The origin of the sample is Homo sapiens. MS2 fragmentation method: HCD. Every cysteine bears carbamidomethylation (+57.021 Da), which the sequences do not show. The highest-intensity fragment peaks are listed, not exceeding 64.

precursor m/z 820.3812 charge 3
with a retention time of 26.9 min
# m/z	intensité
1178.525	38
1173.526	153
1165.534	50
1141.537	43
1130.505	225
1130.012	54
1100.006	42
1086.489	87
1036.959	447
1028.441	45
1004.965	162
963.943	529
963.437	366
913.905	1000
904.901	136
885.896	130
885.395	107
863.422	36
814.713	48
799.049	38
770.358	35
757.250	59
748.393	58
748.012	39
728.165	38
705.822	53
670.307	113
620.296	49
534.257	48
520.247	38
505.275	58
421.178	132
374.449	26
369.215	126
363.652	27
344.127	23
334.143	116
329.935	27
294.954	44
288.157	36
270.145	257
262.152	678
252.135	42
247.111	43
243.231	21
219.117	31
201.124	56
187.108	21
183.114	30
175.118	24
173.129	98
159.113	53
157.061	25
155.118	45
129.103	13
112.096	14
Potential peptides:
1. ISSVM[+15.9949]VGETEASSSSQDKDKDSR | 99%
Mods: oxidation on M5 | Theoretical neutral mass: 2458.1129 Da | Precursor error: +3.6 ppm | Intensity explained: 84% | Backbone bonds with an ion: 17 of 22 | From protein: Serine/threonine-protein phosphatase 4 regulatory subunit 2 (PPP4R2, Q9NY27) | Position in protein: 268-290 | Species: Homo sapiens | Neutral mass: 2458.122 Da | Residues the ladder does not order: E8-T9, S14-Q16, K20-D21
What each peak is: int(SV-CO) (159.113), a(2) (173.129), y(1) (175.118), b(2)-H2O (183.114), int(SV) (187.108), b(2) (201.124), int(VM[+15.9949]-CO) (219.117), int(VM[+15.9949]) (247.111), y(2) (262.152), b(3)-H2O (270.145), b(3) (288.157), int(SVM[+15.9949]) (334.143), b(4)-H2O (369.215), int(SSVM[+15.9949]) (421.178), y(4) (505.275), b(5) (534.257), y(5) (620.296), y(12)²⁺ (670.307), y(13)²⁺ (705.822), y(6) (748.393), y(14)²⁺ (770.358), precursor-CH4SO³⁺ (799.049), precursor-NH3³⁺ (814.713), y(7) (863.422), y(16)²⁺ (885.395), y(16)²⁺ M+1 (885.896), y(17)-H2O²⁺ (904.901), y(17)²⁺ (913.905), y(18)²⁺ (963.437), y(18)²⁺ M+1 (963.943), y(19)-NH3²⁺ (1028.441), y(19)²⁺ (1036.959), y(20)²⁺ (1086.489), y(21)²⁺ (1130.012), y(10) (1165.534), y(22)²⁺ (1173.526)